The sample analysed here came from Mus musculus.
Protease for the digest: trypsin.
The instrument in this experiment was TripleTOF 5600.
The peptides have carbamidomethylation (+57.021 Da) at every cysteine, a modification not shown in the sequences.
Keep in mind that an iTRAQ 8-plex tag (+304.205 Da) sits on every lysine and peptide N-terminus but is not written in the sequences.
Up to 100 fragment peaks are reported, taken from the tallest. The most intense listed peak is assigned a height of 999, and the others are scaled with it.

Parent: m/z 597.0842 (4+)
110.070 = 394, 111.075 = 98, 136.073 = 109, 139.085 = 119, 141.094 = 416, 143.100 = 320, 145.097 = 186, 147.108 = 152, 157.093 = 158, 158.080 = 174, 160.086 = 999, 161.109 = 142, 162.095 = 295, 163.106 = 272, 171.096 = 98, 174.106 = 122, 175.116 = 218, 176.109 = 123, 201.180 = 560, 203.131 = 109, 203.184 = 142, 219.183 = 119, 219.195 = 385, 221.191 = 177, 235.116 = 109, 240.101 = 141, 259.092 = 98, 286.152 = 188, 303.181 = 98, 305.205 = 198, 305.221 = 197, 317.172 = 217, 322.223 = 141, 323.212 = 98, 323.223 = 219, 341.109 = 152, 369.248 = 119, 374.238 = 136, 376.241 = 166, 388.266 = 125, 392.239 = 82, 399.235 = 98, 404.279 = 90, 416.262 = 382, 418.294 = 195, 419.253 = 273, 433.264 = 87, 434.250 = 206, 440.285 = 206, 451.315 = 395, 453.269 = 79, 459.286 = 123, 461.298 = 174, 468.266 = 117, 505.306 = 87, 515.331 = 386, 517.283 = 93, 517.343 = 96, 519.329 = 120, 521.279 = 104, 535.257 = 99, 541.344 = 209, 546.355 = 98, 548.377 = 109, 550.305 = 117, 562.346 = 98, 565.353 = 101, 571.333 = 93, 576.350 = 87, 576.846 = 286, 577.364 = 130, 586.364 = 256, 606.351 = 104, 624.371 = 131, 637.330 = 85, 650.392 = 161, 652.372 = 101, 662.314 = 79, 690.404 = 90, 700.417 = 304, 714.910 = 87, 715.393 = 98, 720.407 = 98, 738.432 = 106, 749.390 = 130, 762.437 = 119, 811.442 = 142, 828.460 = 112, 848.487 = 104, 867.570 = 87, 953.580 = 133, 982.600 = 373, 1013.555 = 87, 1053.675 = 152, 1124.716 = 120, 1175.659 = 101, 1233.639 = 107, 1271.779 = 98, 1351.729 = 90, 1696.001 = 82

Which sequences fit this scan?
KMNVAFEEQNAVLQR
Assignment confidence: very high

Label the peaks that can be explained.
175.116: y1, 286.152: y2-NH3, 303.181: y2, 399.235: y3-NH3, 416.262: y3, 515.331: y4, 535.257: y9-NH3²⁺, 541.344: b4²⁺, 576.846: b5²⁺, 586.364: y5, 650.392: b6²⁺, 700.417: y6, 714.910: b7²⁺, 811.442: y7-NH3, 828.460: y7, 982.600: b3, 1233.639: y10

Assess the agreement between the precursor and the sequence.
Calculated m/z: 597.0847; error: -0.8 ppm.

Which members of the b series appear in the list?
b3, b4, b5, b6 and b7.

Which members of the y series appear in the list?
y1, y2, y3, y4, y5, y6, y7 and y10.

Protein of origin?
SWI/SNF-related matrix-associated actin-dependent regulator of chromatin subfamily E member 1-related (Hmg20b, Q9Z104), residues 208 to 222.